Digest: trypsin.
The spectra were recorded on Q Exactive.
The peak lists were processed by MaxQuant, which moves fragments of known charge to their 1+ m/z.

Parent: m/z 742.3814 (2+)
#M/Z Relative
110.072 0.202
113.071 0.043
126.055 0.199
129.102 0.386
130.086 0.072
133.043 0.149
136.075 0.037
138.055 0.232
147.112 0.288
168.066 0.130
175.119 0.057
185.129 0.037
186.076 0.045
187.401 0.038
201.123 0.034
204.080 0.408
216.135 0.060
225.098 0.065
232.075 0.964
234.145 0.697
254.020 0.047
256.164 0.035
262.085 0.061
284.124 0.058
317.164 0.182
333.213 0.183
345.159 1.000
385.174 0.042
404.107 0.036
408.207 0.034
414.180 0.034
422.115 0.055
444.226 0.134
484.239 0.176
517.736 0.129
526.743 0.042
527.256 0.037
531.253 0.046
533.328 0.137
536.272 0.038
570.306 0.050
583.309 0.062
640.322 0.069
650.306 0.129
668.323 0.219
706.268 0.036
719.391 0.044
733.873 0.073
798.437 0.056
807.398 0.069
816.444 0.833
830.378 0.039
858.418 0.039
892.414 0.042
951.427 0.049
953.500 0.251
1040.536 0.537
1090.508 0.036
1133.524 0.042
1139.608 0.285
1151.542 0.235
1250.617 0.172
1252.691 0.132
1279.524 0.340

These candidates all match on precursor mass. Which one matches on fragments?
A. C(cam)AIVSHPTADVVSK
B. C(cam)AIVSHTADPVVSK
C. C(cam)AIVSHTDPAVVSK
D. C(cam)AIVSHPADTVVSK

Candidate D: C(cam)AIVSHPADTVVSK.

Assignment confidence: 99%
Ion assignments: immonium H at 110.072; y1-H2O at 129.102; y1-NH3 at 130.086; a1 at 133.043; y1 at 147.112; internal AI at 185.129; internal TV at 201.123; a2 at 204.080; y2-H2O at 216.135; internal SH at 225.098; b2 at 232.075; y2 at 234.145; internal PAD at 284.124; a3 at 317.164; y3 at 333.213; b3 at 345.159; internal PADT at 385.174; b4 at 444.226; internal PADTV at 484.239; b10-H2O^2 at 517.736; b10^2 at 526.743; b5 at 531.253; y5 at 533.328; y11^2 at 570.306; internal PADTVV at 583.309; a6 at 640.322; b6-H2O at 650.306; b6 at 668.323; y7 at 719.391; precursor-NH3^2 at 733.873; y8-H2O at 798.437; y8 at 816.444; b9 at 951.427; y9 at 953.500; y10 at 1040.536; b11-H2O at 1133.524; y11 at 1139.608; b11 at 1151.542; b12 at 1250.617; y12 at 1252.691